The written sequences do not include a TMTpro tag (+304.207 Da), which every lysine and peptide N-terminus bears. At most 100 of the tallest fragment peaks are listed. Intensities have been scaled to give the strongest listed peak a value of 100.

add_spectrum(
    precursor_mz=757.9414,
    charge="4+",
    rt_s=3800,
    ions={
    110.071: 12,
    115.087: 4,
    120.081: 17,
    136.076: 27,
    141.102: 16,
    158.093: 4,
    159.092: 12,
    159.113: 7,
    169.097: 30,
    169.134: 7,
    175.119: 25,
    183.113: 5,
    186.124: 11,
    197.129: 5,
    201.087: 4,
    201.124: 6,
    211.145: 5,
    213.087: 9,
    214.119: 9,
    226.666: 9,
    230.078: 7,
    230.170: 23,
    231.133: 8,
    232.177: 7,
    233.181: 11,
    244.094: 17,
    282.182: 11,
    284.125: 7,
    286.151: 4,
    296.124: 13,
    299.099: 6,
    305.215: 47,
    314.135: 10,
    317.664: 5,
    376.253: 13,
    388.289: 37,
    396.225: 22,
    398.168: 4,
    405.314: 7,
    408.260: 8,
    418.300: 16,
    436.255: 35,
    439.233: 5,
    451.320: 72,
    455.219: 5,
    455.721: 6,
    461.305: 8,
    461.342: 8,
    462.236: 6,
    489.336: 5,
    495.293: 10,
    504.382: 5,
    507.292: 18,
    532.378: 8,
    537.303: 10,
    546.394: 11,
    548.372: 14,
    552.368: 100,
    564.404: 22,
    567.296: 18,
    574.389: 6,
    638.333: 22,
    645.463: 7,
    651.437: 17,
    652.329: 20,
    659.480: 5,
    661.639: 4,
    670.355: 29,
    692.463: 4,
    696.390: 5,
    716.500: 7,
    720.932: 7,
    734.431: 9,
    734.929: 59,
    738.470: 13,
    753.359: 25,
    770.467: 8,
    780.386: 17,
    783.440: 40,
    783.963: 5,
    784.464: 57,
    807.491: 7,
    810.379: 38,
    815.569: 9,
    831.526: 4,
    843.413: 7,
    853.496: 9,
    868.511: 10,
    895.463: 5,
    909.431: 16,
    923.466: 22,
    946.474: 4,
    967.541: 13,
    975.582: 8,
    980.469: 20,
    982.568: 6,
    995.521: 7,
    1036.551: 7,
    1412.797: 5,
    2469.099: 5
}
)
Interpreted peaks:
451.320 → y1
552.368 → y2
651.437 → y3
738.470 → y4
853.496 → y5
967.541 → y6
436.255 → b1
567.296 → b2
638.333 → b3
753.359 → b4
810.379 → b5
923.466 → b6
1036.551 → b7
734.929 → b8²⁺
784.464 → b9²⁺
868.511 → b11²⁺
408.260 → a1
244.094 → int(AN[+0.9840]G)
282.182 → int(PAI)
396.225 → int(PAIN)
495.293 → int(PAINV)
645.463 → int(LKV)
659.480 → int(ILK)
716.500 → int(GILK)
305.215 → tag ion
Possible sequences:
- MMAN[+0.9840]GILKVPAINVNDSVTK: 99%
Mods: deamidation on N4
Elemental formula: C115[13C]21H233N27[15N]6O38S2
Theoretical neutral mass: 3027.7282 Da
Backbone bonds with an ion: 16 of 19
From protein: Adenosylhomocysteinase (AHCY, P23526)
Protein positions: 167-186
Residues the ladder does not order: P10-A11, I12-V14

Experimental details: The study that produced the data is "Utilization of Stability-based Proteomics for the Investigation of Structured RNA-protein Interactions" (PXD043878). Biological source: Homo sapiens. Sample conditions: strain: LNCaP; material: nuclear lysate. Protease for the digest: trypsin. Instrument = Orbitrap Exploris 480; fragmentation = HCD.